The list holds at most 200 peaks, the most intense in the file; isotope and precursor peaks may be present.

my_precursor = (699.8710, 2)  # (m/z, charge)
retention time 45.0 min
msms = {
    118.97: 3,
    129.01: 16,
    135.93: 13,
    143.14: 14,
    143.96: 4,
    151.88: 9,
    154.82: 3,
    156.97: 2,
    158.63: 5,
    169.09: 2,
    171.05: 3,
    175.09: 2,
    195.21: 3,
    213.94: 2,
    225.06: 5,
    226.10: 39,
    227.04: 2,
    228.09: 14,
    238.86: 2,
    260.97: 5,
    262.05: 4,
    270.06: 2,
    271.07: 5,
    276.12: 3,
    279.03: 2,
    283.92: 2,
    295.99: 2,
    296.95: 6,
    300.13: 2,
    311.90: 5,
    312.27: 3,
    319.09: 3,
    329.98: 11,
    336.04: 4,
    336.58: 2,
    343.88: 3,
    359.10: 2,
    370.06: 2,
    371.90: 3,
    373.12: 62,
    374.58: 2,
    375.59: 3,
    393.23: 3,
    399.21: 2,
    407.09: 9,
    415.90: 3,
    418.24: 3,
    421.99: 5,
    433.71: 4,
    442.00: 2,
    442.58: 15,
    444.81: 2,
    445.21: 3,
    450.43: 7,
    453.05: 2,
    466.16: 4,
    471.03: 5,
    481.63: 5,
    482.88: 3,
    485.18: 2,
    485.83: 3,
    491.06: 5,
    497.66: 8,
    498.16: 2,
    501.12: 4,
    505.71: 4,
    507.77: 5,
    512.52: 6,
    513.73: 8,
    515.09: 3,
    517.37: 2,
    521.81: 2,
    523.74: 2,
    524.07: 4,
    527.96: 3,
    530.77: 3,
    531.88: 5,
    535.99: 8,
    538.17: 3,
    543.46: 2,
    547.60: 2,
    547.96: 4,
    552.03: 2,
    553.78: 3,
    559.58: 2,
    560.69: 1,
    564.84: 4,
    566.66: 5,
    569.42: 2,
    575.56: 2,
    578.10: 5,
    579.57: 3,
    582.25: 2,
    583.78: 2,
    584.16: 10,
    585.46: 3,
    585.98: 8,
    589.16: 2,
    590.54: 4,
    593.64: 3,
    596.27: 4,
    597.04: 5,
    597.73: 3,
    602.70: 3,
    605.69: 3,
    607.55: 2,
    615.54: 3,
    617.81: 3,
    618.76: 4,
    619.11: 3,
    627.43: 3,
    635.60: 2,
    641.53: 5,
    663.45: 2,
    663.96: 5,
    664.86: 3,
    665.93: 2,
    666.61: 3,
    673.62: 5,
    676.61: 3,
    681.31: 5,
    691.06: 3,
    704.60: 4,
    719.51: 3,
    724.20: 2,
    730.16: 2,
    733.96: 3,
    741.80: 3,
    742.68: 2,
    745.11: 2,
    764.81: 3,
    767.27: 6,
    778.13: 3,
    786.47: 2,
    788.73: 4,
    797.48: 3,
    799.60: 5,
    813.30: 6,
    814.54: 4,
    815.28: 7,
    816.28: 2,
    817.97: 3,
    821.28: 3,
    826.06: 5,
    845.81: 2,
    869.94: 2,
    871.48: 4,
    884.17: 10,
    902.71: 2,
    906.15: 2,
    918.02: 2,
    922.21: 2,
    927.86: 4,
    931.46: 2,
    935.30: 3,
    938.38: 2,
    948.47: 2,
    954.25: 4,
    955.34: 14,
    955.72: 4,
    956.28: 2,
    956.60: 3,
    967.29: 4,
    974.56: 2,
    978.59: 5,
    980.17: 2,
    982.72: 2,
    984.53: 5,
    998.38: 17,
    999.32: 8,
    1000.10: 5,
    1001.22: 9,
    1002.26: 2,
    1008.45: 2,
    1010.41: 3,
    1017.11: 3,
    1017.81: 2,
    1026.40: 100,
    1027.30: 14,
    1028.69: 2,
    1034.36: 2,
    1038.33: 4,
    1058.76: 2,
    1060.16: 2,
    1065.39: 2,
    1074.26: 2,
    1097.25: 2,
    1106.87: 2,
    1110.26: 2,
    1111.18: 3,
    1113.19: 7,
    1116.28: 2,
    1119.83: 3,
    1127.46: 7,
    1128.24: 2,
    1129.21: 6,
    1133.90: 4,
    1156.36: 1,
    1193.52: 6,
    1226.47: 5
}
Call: NVRVDSAAAAAPKE, 0.80 / none of these, 0.20
Measured neutral mass: 1397.727 Da
Peaks accounted for: 213.94 (b2), 276.12 (y2), 370.06 (b3), 373.12 (y3), 407.09 (b8++), 442.58 (b9++), 498.16 (y5-NH3), 584.16 (b5), 813.30 (b8), 815.28 (y9), 816.28 (y9 isotope), 955.34 (b10), 998.38 (a11), 1026.40 (b11), 1027.30 (b11 isotope)

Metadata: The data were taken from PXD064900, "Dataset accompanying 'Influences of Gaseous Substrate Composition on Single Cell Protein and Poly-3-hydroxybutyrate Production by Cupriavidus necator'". The sample is from Cupriavidus necator H16. The enzyme used for digestion was trypsin. The mass spectrometer was Orbitrap Fusion Lumos. Fragments were measured at unit resolution, so match them within 0.5 m/z.